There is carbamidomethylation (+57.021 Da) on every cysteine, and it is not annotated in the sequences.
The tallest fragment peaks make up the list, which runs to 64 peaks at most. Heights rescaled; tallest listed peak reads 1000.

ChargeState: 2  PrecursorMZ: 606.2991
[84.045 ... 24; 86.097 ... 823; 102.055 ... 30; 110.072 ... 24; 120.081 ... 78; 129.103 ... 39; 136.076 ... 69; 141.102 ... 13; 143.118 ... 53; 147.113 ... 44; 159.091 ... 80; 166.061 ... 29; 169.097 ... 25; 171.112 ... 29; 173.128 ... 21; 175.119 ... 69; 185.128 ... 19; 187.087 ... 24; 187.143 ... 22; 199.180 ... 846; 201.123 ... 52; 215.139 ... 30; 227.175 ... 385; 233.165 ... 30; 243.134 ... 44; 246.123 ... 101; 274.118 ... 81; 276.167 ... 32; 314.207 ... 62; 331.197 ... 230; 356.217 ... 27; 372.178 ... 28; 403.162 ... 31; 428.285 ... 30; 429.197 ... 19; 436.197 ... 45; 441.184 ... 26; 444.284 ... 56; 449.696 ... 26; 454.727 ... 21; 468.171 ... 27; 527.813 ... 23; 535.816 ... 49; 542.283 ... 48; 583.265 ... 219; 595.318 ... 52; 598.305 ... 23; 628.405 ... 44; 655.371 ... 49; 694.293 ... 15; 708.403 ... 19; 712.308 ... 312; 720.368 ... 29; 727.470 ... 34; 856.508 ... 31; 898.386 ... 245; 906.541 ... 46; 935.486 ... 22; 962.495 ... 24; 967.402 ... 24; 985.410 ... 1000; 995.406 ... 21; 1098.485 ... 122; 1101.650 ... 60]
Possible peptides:
1. ILSWEFCTR - 99%
Mods: only the fixed ones; Precursor error: +2.6 ppm; Matched intensity: 74%; Neutral mass: 1210.584 Da; Order taken from the database: none
Annotated peaks: 84.05 immonium E-H2O, 86.10 immonium L/I, 102.06 immonium E, 120.08 immonium F, 159.09 immonium W, 173.13 LS-CO internal, 175.12 y1, 199.18 a2, 201.12 LS internal, 227.18 b2, 246.12 SW-CO internal, 274.12 SW internal, 276.17 y2, 314.21 b3, 403.16 SWE internal, 436.20 y3, 441.18 y6-NH3 2+, 449.70 y6 2+, 583.27 y4, 694.29 y5-H2O, 712.31 y5, 898.39 y6, 967.40 y7-H2O, 985.41 y7

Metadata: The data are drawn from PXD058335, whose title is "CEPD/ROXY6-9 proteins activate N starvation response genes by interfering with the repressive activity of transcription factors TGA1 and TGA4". The biological source of the sample is Arabidopsis thaliana. Conditions of this sample: strain: Col-0; material: root; treatment: biotin 150 µM, 1 h; extract: streptavidin pull-down of biotinylated proteins. For digestion, trypsin was used. Acquisition instrument: Q Exactive HF. The software merged each recognised isotope cluster into one peak at charge 1.